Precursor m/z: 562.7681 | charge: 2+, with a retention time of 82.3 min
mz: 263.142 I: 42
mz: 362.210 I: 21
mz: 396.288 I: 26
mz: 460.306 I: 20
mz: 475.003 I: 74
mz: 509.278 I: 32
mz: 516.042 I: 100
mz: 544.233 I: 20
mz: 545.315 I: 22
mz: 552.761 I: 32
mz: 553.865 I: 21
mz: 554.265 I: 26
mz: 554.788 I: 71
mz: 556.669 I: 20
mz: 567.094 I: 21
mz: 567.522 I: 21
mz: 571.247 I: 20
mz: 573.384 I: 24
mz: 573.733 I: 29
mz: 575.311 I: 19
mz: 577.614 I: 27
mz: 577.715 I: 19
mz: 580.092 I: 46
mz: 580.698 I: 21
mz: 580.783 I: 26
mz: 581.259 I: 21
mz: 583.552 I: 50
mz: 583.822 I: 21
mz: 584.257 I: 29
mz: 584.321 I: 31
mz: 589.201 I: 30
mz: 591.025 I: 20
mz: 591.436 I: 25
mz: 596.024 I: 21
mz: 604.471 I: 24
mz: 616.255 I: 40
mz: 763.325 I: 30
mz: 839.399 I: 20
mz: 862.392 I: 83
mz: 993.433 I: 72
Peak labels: 263.142 y2 | 362.210 y3 | 509.278 y4 | 839.399 y7 | 616.255 b6 | 763.325 b7 | 862.392 b8 | 993.433 b9
Possible sequences:
* GEVTNDFVML | firm
Modifications: none
Elemental formula: C49H77N11O17S
Calculated monoisotopic mass: 1123.5220 Da
Precursor error: -0.3 ppm
From protein: Large ribosomal subunit protein uL3 (RPL3, P39023)
Protein positions: 324-333
Organism: Homo sapiens
Neutral mass: 1123.522 Da
Residues the ladder does not order: G1-V3, T4-D6

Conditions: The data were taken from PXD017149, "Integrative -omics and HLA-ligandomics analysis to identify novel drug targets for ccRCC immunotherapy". The sample was prepared from Homo sapiens. Conditions of this sample: material: tumor tissue; clinical group: clear cell renal cell carcinoma; extract: HLA class I peptides (W6/32 immunoprecipitation). Peptides analyzed as is, no protease digest. The spectra come from LTQ Orbitrap, and fragmentation was by CID.